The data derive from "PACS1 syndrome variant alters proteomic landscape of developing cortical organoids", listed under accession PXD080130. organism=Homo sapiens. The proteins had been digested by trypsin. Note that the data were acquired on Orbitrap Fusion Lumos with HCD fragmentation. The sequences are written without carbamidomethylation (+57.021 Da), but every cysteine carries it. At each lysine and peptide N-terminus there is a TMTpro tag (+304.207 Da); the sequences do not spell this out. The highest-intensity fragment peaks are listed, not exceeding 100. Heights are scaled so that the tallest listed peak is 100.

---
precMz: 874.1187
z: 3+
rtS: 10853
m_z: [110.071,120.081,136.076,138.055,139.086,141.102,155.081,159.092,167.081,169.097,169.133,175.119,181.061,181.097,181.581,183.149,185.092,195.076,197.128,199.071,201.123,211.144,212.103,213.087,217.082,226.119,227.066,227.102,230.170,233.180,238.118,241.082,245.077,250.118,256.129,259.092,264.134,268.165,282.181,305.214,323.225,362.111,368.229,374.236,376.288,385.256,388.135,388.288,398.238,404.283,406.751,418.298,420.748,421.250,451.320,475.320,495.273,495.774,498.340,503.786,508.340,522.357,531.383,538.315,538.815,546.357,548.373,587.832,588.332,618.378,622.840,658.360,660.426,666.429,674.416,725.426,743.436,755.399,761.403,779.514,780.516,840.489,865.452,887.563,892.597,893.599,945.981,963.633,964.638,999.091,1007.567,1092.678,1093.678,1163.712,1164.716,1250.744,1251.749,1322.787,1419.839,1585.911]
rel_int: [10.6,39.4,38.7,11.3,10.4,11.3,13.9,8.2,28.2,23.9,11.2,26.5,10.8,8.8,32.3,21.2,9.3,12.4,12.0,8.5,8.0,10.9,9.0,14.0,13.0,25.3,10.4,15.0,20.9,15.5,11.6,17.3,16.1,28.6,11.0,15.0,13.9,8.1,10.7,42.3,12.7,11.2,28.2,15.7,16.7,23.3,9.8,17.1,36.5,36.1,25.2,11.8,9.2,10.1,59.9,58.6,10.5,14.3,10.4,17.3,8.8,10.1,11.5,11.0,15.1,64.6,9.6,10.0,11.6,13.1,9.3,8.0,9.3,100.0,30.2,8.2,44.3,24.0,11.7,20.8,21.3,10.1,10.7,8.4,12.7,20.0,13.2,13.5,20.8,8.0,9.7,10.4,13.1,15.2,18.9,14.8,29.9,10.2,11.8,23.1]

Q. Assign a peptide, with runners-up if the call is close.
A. VAAQS(+79.97)PPS(+79.97)PASAEALLPALPLR
Estimated confidence: 0.98

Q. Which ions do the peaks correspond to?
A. 175.119 [y1+], 238.118 [int PAS-H2O], 256.129 [int PAS], 282.181 [int LPA], 305.214 [whole tag], 362.111 [int S(+79.97)PP], 368.229 [y3-NH3+], 376.288 [a1+], 385.256 [y3+], 404.283 [b1+], 475.320 [b2+], 498.340 [y4+], 546.357 [b3+], 666.429 [y6+], 674.416 [b4+], 743.436 [b5-H3PO4+], 779.514 [y7+], 840.489 [b6-H3PO4+], 892.597 [y8+], 963.633 [y9+], 1092.678 [y10+], 1093.678 [y10+ isotope], 1163.712 [y11+], 1164.716 [y11+ isotope], 1250.744 [y12+]

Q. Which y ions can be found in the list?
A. y1, y3, y4, y6, y7, y8, y9, y10, y11 and y12.

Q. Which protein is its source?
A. Centrosomal protein of 170 kDa protein B (CEP170B, Q9Y4F5), residues 1541 to 1562.

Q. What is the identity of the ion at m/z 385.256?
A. m/z 385.256 represents y3+, namely the last 3 residues (PLR), charge 1+.